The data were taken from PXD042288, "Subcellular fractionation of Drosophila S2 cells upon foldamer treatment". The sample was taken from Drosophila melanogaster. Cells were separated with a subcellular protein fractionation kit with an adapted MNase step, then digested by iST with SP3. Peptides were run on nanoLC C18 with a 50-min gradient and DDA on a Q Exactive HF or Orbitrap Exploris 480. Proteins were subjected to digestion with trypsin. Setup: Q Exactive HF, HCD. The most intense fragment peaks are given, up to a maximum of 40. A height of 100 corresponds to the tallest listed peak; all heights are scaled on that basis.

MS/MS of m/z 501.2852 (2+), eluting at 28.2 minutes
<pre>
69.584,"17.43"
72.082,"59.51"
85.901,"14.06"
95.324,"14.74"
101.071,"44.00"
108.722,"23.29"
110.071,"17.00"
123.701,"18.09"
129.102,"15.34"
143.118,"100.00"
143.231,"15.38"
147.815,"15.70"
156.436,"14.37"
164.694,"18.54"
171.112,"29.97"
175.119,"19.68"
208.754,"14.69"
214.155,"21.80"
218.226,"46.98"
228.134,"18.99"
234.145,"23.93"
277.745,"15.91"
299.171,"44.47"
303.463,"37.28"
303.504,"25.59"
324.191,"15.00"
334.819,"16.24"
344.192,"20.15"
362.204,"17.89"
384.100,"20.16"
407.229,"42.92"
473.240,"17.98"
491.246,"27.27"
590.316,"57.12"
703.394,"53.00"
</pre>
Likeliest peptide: AVQIVEQSK
Estimated probability: 99%
Lower-ranked matches: none
Mods: none
Backbone bonds with an ion: 6 of 8
Measured neutral mass: 1000.556 Da
Cleavage: one end was not made by the enzyme
Order not shown by the fragments: A1-V2, S8-K9
Labelled peaks: {"immonium V": 72.082, "immonium Q": 101.071, "y1-H2O": 129.102, "a2": 143.118, "b2": 171.112, "int VQ": 228.134, "y2": 234.145, "b3": 299.171, "y3-H2O": 344.192, "y3": 362.204, "y7-H2O++": 407.229, "y4-H2O": 473.240, "y4": 491.246, "y5": 590.316, "y6": 703.394}